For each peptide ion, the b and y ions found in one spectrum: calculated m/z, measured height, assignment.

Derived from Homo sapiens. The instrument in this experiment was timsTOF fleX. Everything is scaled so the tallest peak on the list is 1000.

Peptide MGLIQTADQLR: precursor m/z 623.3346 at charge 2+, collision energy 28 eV
(302.153, 612)[b3] (415.237, 269)[b4] (416.262, 716)[y3] (531.289, 612)[y4] (543.296, 97)[b5] (602.326, 455)[y5] (644.344, 492)[b6] (703.373, 970)[y6] (715.381, 396)[b7] (831.432, 1000)[y7]
(944.516, 164)[y8] (1057.600, 381)[y9] (1071.550, 239)[b10] (1114.621, 589)[y10]

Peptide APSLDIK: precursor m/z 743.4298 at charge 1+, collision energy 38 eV
(375.224, 935)[y3] (484.240, 792)[b5] (575.340, 624)[y5] (597.324, 1000)[b6] (672.393, 299)[y6]

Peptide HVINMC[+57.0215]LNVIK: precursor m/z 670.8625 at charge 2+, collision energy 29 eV
(237.135, 1000)[b2] (586.392, 591)[y5] (595.302, 576)[b5] (755.333, 455)[b6] (877.463, 530)[y7] (982.460, 515)[b8] (991.506, 394)[y8] (1081.528, 515)[b9] (1104.590, 773)[y9] (1194.612, 530)[b10]
(1203.659, 818)[y10]

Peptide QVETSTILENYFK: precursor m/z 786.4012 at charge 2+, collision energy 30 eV
(545.257, 806)[b5] (646.304, 806)[b6] (700.330, 449)[y5] (759.388, 510)[b7] (813.414, 663)[y6] (872.472, 592)[b8] (926.498, 459)[y7] (1027.546, 1000)[y8] (1215.626, 633)[y10]

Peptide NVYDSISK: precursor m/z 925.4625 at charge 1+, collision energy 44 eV
(347.229, 708)[y3] (492.209, 917)[b4] (549.288, 490)[y5] (579.241, 927)[b5] (692.325, 635)[b6] (712.351, 1000)[y6]

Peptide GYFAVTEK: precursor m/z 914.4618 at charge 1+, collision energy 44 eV
(368.160, 1000)[b3] (377.203, 989)[y3] (439.198, 202)[b4] (476.271, 663)[y4] (538.266, 483)[b5] (547.309, 955)[y5] (639.314, 124)[b6] (694.377, 461)[y6] (768.356, 528)[b7]

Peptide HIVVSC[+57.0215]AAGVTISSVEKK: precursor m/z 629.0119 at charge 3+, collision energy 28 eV
(350.219, 1000)[b3] (384.197, 621)[b7^2+] (404.250, 530)[y3] (448.226, 773)[b9^2+] (497.761, 720)[b10^2+] (536.319, 485)[b5] (590.351, 720)[y5] (675.358, 432)[y13^2+] (677.383, 629)[y6] (696.350, 515)[b6]
(767.387, 68)[b7] (768.409, 614)[y15^2+] (790.467, 167)[y7] (817.943, 250)[y16^2+] (838.424, 515)[b8] (891.515, 924)[y8] (895.445, 879)[b9] (990.583, 76)[y9] (1047.604, 750)[y10] (1118.642, 144)[y11]

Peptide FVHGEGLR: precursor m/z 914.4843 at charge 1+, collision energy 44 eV
(384.203, 129)[b3] (531.289, 943)[y5] (570.267, 314)[b5] (627.289, 1000)[b6] (767.416, 129)[y7]

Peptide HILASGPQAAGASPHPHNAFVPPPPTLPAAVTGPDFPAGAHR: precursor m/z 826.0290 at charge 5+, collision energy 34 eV
(364.234, 503)[b3] (378.201, 562)[y7^2+] (402.722, 594)[b8^2+] (438.240, 497)[b9^2+] (512.752, 478)[y10^2+] (522.303, 497)[b5] (579.325, 316)[b6] (608.326, 335)[y6] (755.395, 148)[y7] (804.436, 264)[b8]
(815.416, 58)[b17^2+] (870.422, 465)[y8] (875.473, 426)[b9] (887.965, 316)[y18^2+] (907.956, 432)[b19^2+] (936.492, 613)[y19^2+] (946.510, 723)[b10] (967.474, 219)[y9] (981.490, 1000)[b20^2+] (985.018, 452)[y20^2+]
(1024.496, 394)[y10] (1031.024, 529)[b21^2+] (1033.545, 619)[y21^2+] (1125.544, 161)[y11] (1156.613, 335)[y23^2+]

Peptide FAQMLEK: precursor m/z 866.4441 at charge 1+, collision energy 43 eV
(347.171, 587)[b3] (478.212, 440)[b4] (591.296, 1000)[b5] (648.339, 688)[y5] (720.339, 468)[b6]

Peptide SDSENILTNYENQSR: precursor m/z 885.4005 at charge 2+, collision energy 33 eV
(262.151, 514)[y2] (419.141, 586)[b4] (504.252, 679)[y4] (533.184, 400)[b5] (633.295, 457)[y5] (646.268, 800)[b6] (759.352, 593)[b7] (796.358, 536)[y6] (860.400, 64)[b8] (910.401, 1000)[y7]
(1011.449, 393)[y8] (1124.533, 436)[y9] (1137.506, 300)[b10] (1237.617, 164)[y10] (1266.548, 143)[b11] (1508.650, 93)[b13]

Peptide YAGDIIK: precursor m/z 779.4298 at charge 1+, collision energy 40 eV
(292.129, 865)[b3] (373.281, 618)[y3] (407.156, 1000)[b4] (520.240, 360)[b5] (545.329, 540)[y5] (633.324, 225)[b6]

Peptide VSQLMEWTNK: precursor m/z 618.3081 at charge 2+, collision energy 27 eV
(315.166, 706)[b3] (362.203, 419)[y3] (428.250, 457)[b4] (548.283, 706)[y4] (559.291, 442)[b5] (677.325, 721)[y5] (688.333, 279)[b6] (808.366, 1000)[y6] (921.450, 651)[y7] (1049.508, 279)[y8]
(1136.541, 225)[y9]

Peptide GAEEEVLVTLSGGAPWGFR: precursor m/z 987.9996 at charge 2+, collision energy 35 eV
(379.209, 902)[y3] (387.151, 793)[b4] (516.194, 652)[b5] (565.288, 196)[y4] (615.262, 902)[b6] (662.341, 717)[y5] (728.346, 663)[b7] (733.378, 543)[y6] (790.399, 891)[y7] (827.415, 489)[b8]
(847.421, 641)[y8] (928.462, 1000)[b9] (934.453, 609)[y9] (1041.546, 359)[b10] (1047.537, 837)[y10] (1128.578, 826)[b11] (1148.585, 293)[y11] (1242.621, 478)[b13] (1247.653, 283)[y12] (1313.658, 467)[b14]
(1360.737, 424)[y13]